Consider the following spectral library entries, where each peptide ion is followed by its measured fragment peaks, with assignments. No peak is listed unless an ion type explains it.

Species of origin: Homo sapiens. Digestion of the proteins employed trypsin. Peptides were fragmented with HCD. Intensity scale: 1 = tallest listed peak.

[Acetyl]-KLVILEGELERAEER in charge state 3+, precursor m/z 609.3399
143.118 0.08 a1
171.112 0.15 b1
175.118 0.06 y1
185.164 0.03 internal-LV-CO
213.159 0.03 internal-LV
256.201 0.04 a2
266.186 0.03 b2-H2O
267.170 0.02 b2-NH3
284.197 0.05 b2
304.161 0.10 y2
355.268 0.02 a3
365.254 0.03 b3-H2O
366.237 0.02 b3-NH3
383.264 0.10 b3
451.737 0.04 y7^2+
468.355 0.01 a4
496.349 0.03 b4
544.769 0.08 y9^2+
603.335 0.07 precursor-H2O^3+
603.663 0.65 precursor-NH3^3+
657.321 0.02 y11-NH3^2+
665.832 0.38 y11^2+
722.374 0.60 y12^2+
753.420 0.03 b13-NH3^2+
761.924 0.02 b13^2+
771.908 1.00 y13^2+
828.451 0.48 y14^2+
1200.555 0.01 y10-NH3
1313.625 0.01 y11-NH3
Conf.: very high

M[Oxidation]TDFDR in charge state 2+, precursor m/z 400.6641
120.081 0.17 imm. F
158.091 0.05 y1-NH3
175.118 0.73 y1
221.094 0.04 a2
249.090 0.04 b2
263.103 0.05 internal-DF
273.118 0.08 y2-NH3
290.145 0.38 y2
318.142 0.08 y5-H2O^2+
437.213 1.00 y3
552.238 0.80 y4
653.288 0.17 y5
Conf.: very high

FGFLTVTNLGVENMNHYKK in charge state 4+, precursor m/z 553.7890
120.082 0.95 imm. F
129.103 0.40 y1-H2O
130.086 0.11 y1-NH3
147.113 0.23 y1
177.103 0.18 a2
205.098 0.21 b2
352.167 0.20 b3
362.209 0.30 internal-FLT
438.271 0.14 y3
523.748 0.14 y8-NH3^2+
532.258 0.25 y8^2+
548.291 0.26 b5-H2O
581.787 0.21 y9^2+
601.793 0.18 y10-NH3^2+
610.300 1.00 y10^2+
647.359 0.07 b6-H2O
666.844 0.31 y11^2+
689.378 0.08 y5
723.867 0.20 y12^2+
765.875 0.17 y13-NH3^2+
774.387 0.15 y13^2+
774.895 0.16 y13^2+ iso1
934.459 0.19 y7
1063.502 0.25 y8
Conf.: very high

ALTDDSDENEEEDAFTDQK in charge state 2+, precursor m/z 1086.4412
102.056 0.10 imm. E
120.081 0.12 imm. F
129.103 0.39 y1-H2O
130.086 0.11 y1-NH3
147.113 0.14 y1
157.134 1.00 a2
185.129 0.82 b2
217.083 0.18 internal-TD
231.062 0.16 internal-DD
244.091 0.08 internal-EN
245.077 0.16 internal-DE
257.160 0.18 y2-H2O
258.145 0.48 y2-NH3
275.172 0.42 y2
286.175 0.10 b3
318.094 0.08 internal-DDS
332.109 0.37 internal-TDD
390.199 0.39 y3
401.206 0.08 b4
491.246 0.79 y4
638.316 0.63 y5
709.348 0.47 y6
824.377 0.41 y7
953.423 0.40 y8
1082.456 0.35 y9
1211.508 0.30 y10
1325.550 0.37 y11
1454.581 0.10 y12
1656.650 0.10 y14
Conf.: very high

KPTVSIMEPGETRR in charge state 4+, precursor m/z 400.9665
155.081 0.01 internal-PG
175.119 0.09 y1
181.097 0.03 internal-PT-H2O
199.107 0.01 internal-PT
216.637 0.05 y3^2+
226.154 0.07 b2
233.095 0.06 internal-ME-CO
239.132 0.05 y6^3+
261.090 0.06 internal-ME
280.166 0.02 internal-PTV-H2O
284.124 0.02 internal-EPG
298.175 0.02 internal-PTV
309.669 0.05 y5^2+
349.190 0.02 y6-H2O^2+
349.682 0.08 y6-NH3^2+
358.195 1.00 y6^2+
385.206 0.02 internal-PTVS
413.711 0.17 y7-H2O^2+
415.243 0.02 y3-NH3
422.716 0.17 y7^2+
426.271 0.05 b4
432.267 0.03 y3
485.308 0.02 a5
488.236 0.47 y8^2+
495.292 0.13 b5-H2O
513.302 0.24 b5
541.272 0.03 internal-PGETR
544.779 0.05 y9^2+
588.295 0.04 y10^2+
598.395 0.02 a6
601.305 0.04 y5-NH3
608.375 0.05 b6-H2O
618.331 0.02 y5
626.385 0.24 b6
698.355 0.04 y6-NH3
715.385 0.05 y6
757.424 0.05 b7
Conf.: very high